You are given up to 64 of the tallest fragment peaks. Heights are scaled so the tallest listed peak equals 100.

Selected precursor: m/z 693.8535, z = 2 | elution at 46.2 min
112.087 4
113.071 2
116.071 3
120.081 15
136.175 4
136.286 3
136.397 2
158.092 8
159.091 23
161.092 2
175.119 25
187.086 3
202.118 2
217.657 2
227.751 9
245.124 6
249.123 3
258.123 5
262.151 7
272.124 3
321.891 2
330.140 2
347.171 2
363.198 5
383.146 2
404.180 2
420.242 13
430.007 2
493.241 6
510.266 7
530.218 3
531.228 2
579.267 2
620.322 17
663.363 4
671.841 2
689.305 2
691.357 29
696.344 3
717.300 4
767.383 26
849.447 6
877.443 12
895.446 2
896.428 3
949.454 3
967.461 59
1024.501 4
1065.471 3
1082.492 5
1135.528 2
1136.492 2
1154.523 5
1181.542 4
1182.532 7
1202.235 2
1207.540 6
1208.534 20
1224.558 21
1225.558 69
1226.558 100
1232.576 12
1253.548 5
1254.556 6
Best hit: [TMTpro]-DAEAWFTSR (near certain)
Modifications: a TMTpro tag on the N-terminus | Calculated monoisotopic mass: 1385.6900 Da | Precursor error: +1.7 ppm | Bonds covered: 8 of 8 | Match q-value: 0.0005 | Protein match: Keratin, type I cytoskeletal 19 (KRT19, P08727) | Protein positions: 266-274 | Precursor neutral mass: 1385.692 Da | Stretches of unproven order: none
Labelled peaks:
| m/z | ion |
|---|---|
| 112.087 | immonium R-NH3 |
| 120.081 | immonium F |
| 158.092 | y_1-NH3 |
| 159.091 | immonium W |
| 175.119 | y_1 |
| 245.124 | y_2-NH3 |
| 249.123 | int FT |
| 258.123 | int AW |
| 262.151 | y_2 |
| 272.124 | int AEA |
| 363.198 | y_3 |
| 420.242 | b_1 |
| 493.241 | y_4-NH3 |
| 510.266 | y_4 |
| 620.322 | b_3 |
| 663.363 | a_4 |
| 691.357 | b_4 |
| 696.344 | y_5 |
| 767.383 | y_6 |
| 849.447 | a_5 |
| 877.443 | b_5 |
| 896.428 | y_7 |
| 949.454 | y_8-H2O |
| 967.461 | y_8 |
| 1024.501 | b_6 |

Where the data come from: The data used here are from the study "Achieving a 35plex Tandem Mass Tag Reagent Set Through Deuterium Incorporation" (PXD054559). The analysed material came from Homo sapiens. Sample conditions: material: cells. The protease here was trypsin. Note that fragmentation was by HCD.